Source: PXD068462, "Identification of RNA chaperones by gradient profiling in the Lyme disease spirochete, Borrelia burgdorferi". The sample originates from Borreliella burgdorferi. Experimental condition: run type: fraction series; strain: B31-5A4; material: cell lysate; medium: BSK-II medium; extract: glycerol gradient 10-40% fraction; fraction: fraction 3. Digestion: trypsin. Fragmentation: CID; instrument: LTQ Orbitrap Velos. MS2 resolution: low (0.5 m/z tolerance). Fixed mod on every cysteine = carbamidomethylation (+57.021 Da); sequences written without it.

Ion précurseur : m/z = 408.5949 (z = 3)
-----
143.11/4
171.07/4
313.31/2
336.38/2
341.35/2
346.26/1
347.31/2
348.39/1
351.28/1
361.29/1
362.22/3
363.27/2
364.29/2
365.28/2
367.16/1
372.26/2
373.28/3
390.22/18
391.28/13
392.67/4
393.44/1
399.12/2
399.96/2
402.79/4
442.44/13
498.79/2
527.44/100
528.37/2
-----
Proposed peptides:
1. AVGLVLPELKGK: 0.90
Modified residues: none
Theoretical neutral mass: 1222.7649 Da
Precursor mass error: -1.7 ppm
Explained intensity: 76%
Protein's organism: Borreliella burgdorferi
Neutral mass: 1222.763 Da
Order not fixed by the main ion series: A1-V2, G3-L4, P7-E8, L9-K12
Interpreted peaks: 336.38 -> y6++, 392.67 -> y7++, 442.44 -> y8++, 527.44 -> y10++, 171.07 -> b2, 390.22 -> b8++, 143.11 -> a2, 402.79 -> p-H2O+++